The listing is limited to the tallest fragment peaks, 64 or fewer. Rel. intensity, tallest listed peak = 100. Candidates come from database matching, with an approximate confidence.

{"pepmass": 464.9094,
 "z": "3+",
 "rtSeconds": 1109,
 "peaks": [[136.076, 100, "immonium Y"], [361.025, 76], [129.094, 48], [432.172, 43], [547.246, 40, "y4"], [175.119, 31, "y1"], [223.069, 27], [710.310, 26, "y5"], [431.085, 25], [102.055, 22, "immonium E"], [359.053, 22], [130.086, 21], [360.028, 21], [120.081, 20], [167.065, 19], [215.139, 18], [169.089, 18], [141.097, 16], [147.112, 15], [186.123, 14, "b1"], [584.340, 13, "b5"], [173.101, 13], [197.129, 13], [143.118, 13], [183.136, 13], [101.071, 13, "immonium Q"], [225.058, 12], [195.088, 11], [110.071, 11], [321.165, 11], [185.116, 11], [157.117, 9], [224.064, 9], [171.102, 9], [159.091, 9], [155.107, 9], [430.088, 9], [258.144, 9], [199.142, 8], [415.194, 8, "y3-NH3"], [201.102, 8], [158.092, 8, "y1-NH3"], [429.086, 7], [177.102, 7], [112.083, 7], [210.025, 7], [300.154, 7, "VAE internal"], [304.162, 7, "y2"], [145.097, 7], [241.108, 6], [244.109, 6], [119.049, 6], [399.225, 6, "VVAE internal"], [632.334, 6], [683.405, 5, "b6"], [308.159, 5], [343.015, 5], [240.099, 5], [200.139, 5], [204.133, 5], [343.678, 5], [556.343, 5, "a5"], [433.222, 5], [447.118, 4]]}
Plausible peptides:
- [Carbamidomethyl]-KVVAEVYDQER [45%]
- K[Carbamidomethyl]VVAEVYDQER [40%]
- other [15%]
Positional isomers that this scan does not fully resolve.
Observed mass: 1391.706 Da

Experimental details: The sample derives from Homo sapiens. Recorded for this sample: strain: U2OS; material: cells; genotype: stable expression of 3xFlag-tagged C3orf33; treatment: anti-Flag affinity purification; medium: DMEM high glucose with 10% FBS; extract: anti-Flag bead eluate (3xFlag peptide competition). Enzymatic digestion was performed using trypsin. The data come from Q Exactive.